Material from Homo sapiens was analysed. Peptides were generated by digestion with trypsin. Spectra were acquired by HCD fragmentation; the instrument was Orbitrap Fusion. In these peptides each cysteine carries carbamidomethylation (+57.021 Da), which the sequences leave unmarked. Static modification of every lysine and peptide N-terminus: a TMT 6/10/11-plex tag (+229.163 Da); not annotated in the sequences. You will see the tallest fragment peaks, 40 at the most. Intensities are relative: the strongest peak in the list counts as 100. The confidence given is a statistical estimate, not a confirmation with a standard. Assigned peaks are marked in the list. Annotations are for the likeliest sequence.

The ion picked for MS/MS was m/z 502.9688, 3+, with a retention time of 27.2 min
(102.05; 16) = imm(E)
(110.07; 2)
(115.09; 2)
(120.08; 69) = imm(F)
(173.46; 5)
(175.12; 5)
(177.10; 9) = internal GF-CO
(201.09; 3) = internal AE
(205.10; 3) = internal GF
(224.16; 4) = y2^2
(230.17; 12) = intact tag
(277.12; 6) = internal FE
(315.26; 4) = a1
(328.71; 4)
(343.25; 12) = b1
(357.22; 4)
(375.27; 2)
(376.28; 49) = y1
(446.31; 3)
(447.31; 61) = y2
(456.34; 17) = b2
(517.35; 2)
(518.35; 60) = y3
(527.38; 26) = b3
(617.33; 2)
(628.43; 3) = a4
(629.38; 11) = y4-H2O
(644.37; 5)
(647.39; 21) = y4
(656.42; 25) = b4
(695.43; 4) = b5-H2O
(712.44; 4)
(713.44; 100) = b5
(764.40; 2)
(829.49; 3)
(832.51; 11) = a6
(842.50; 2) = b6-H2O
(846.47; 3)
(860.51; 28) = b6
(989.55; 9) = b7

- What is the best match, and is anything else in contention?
  IIAEGFEAAK
Match confidence: very strong

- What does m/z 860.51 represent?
  For m/z 860.51, the assignment is b6: the first 6 residues (IIAEGF), charge 1+.

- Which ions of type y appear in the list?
  y1, y2, y3 and y4.